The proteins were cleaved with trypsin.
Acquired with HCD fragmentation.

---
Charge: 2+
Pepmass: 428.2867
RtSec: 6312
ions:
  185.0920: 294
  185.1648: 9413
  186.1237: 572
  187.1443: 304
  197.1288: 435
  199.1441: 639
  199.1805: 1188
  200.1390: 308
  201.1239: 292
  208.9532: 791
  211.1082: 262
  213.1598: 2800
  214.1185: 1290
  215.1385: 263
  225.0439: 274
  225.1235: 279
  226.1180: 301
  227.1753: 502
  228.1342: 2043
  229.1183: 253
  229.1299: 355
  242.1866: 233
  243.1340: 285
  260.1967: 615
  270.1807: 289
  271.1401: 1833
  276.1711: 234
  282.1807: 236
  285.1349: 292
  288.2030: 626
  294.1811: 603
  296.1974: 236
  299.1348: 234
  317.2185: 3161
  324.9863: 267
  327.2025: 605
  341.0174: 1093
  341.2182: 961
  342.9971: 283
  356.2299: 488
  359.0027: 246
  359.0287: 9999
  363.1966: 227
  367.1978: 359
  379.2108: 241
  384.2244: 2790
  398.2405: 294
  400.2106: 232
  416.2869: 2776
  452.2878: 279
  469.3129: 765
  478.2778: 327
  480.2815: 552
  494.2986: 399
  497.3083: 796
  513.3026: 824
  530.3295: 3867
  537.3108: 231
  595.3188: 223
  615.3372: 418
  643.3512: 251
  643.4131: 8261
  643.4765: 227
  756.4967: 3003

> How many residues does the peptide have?
Residue count: 8.

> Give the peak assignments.
185.1648 → a(2)
186.1237 → internal NV-CO
199.1805 → internal LI-CO
200.1390 → internal IN-CO
213.1598 → b(2)
214.1185 → internal NV
227.1753 → internal LI
228.1342 → internal IN
242.1866 → y(2)-H2O
260.1967 → y(2)
270.1807 → internal VGI
271.1401 → internal NVG
317.2185 → y(3)
327.2025 → internal INV
341.2182 → internal LIN
384.2244 → internal INVG
416.2869 → y(4)
513.3026 → y(5)-NH3
530.3295 → y(5)
643.4131 → y(6)
756.4967 → y(7)

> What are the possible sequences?
VLINVGIK - very strong, 99%

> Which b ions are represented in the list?
b2.

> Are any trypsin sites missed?
No missed cleavages.

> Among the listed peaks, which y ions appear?
y2, y3, y4, y5, y6 and y7.